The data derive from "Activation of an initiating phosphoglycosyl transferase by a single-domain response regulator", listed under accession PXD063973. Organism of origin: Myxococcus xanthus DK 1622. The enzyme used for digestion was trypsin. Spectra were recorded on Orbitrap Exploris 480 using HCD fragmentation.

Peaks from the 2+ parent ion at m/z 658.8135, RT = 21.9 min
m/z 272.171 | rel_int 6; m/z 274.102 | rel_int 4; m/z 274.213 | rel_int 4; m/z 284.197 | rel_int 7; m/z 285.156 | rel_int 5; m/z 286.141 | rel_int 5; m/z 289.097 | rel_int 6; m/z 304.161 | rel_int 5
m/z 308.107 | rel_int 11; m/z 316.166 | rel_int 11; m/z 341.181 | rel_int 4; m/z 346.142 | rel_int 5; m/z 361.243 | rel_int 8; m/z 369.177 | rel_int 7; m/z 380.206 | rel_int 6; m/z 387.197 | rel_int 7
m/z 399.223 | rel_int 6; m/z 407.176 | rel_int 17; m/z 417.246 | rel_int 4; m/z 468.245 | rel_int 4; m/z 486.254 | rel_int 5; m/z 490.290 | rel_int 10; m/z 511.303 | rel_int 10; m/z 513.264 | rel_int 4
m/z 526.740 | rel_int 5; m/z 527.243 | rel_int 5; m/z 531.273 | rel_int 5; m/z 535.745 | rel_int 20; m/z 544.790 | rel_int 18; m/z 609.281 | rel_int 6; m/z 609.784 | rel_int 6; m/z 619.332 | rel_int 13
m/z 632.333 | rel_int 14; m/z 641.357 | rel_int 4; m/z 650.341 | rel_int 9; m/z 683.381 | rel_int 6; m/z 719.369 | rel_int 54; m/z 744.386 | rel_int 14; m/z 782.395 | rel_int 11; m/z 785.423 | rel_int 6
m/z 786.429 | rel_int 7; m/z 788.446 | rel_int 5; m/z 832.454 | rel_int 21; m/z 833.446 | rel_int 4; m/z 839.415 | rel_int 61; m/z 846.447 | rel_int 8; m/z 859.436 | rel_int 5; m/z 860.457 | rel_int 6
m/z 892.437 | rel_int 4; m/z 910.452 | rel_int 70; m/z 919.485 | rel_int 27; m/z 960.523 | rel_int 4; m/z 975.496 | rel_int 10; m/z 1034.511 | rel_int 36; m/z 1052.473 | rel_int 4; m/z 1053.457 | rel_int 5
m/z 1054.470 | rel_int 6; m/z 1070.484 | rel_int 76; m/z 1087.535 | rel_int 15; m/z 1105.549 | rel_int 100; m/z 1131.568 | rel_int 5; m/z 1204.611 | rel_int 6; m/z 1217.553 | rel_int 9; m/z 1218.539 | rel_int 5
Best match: VFC[Carbamidomethyl]AGYEELTK
P(correct): 99%
Mods: carbamidomethylation on C3
Theoretical neutral mass: 1315.6118 Da
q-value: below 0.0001
Protein's organism: Myxococcus xanthus
Measured neutral mass: 1315.612 Da
Order not fixed by the main ion series: L9-K11
Explained peaks: int C[Carbamidomethyl]AG 289.10; y3 361.24; b3 407.18; y4 490.29; y9-H2O 2+ 526.74; y9-H2O 2+ 13C 527.24; y9 2+ 535.75; y10 2+ 609.28; y10 2+ 13C 609.78; y5 619.33; y6 782.40; y7 839.42; y8-H2O 892.44; y8 910.45; y9-H2O 1052.47; y9-NH3 1053.46; y9 1070.48; y10 1217.55